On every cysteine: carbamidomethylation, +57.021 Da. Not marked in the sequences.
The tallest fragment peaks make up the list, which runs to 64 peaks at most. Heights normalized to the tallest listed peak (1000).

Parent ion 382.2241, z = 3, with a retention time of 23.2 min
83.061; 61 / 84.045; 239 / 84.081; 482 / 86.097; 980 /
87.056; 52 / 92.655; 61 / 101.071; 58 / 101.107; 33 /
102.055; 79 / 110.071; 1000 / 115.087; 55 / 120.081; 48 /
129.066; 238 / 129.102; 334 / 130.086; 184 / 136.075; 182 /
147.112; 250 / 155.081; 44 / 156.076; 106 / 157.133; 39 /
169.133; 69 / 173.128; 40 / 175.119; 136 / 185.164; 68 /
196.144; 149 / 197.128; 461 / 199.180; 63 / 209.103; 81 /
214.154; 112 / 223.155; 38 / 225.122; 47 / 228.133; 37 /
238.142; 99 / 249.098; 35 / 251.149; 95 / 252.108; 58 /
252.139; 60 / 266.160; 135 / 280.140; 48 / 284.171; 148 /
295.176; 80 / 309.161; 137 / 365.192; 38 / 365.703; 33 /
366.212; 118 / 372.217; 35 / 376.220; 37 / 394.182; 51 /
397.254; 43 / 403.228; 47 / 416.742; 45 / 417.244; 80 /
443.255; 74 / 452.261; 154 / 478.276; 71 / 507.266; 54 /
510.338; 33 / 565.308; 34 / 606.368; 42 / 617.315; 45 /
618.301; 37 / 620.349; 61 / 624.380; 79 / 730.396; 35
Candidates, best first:
- QIAAHNILHK (99%)
Error: -0.7 ppm
Explained intensity: 69%
Cleavages seen: 7 of 9
From protein: Envoplakin a (evpla, A0A671YGU6)
Residues: 162-171
Neutral mass: 1143.650 Da
Residues whose order the peaks leave open: Q1-I2, A4-H5
Labelled peaks: 147.112 -> y1, 284.171 -> y2, 397.254 -> y3, 510.338 -> y4, 624.380 -> y5, 416.742 -> y7(2+), 452.261 -> y8(2+), 129.102 -> y1-H2O, 130.086 -> y1-NH3, 266.160 -> y2-H2O, 225.122 -> b2-NH3, 295.176 -> b3-H2O, 366.212 -> b4-H2O, 252.139 -> b5-H2O(2+), 617.315 -> b6-H2O, 618.301 -> b6-NH3, 309.161 -> b6-H2O(2+), 730.396 -> b7-H2O, 365.703 -> b7-H2O(2+), 101.071 -> a1, 214.154 -> a2, 376.220 -> precursor-H2O(3+), 209.103 -> internal-AH, 223.155 -> internal-LH-CO, 228.133 -> internal-NI, 251.149 -> internal-LH, 252.108 -> internal-HN, 280.140 -> internal-AAH, 365.192 -> internal-HNI, 394.182 -> internal-AAHN, 478.276 -> internal-HNIL, 84.045 -> imm(Q-NH3), 84.081 -> imm(K-NH3), 86.097 -> imm(L/I), 87.056 -> imm(N), 101.107 -> imm(K), 110.071 -> imm(H)

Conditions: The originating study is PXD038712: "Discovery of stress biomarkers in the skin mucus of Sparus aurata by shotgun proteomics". This one is from Sparus aurata. Sample conditions: material: skin mucus; treatment: hypoxia. Digest: trypsin. Spectrometer: Q Exactive.